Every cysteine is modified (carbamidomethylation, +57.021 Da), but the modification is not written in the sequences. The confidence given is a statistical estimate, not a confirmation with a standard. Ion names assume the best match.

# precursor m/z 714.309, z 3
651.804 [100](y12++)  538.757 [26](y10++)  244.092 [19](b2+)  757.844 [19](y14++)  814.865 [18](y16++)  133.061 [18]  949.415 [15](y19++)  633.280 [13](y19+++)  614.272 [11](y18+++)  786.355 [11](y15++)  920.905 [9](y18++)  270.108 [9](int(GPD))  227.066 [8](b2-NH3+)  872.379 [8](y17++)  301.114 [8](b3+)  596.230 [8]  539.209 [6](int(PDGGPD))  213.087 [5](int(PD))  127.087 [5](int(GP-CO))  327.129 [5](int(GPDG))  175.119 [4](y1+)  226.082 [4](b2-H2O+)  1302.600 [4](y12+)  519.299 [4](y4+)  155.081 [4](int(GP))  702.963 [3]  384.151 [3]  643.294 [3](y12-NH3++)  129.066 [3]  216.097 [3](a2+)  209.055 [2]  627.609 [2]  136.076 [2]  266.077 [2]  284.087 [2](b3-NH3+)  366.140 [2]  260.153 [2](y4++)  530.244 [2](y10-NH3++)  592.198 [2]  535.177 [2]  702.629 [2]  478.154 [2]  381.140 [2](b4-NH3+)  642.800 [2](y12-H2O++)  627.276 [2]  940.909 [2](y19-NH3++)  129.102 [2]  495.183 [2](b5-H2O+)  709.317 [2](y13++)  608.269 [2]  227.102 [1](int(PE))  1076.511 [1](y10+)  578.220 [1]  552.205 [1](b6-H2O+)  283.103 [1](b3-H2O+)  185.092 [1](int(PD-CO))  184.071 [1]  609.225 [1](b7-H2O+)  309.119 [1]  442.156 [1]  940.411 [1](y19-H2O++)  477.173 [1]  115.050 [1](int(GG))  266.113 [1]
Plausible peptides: {"DQGPDGGPDPEPGSNSDSTRR": 0.99}
Modifications: none; Elemental formula: C83H129N29O38; Theoretical neutral mass: 2139.9053 Da; Explained intensity: 84%; Organism: Homo sapiens; Observed mass: 2139.905 Da; Residues whose order the peaks leave open: D1-Q2, P10-E11, P12-D17, S18-R20

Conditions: Sample origin: Homo sapiens. The sample: method: strong cation exchange fractionation; extract: strong cation exchange peptide fraction; fraction: SCX fraction 3. Digestion of the proteins employed trypsin. Fragmentation: HCD.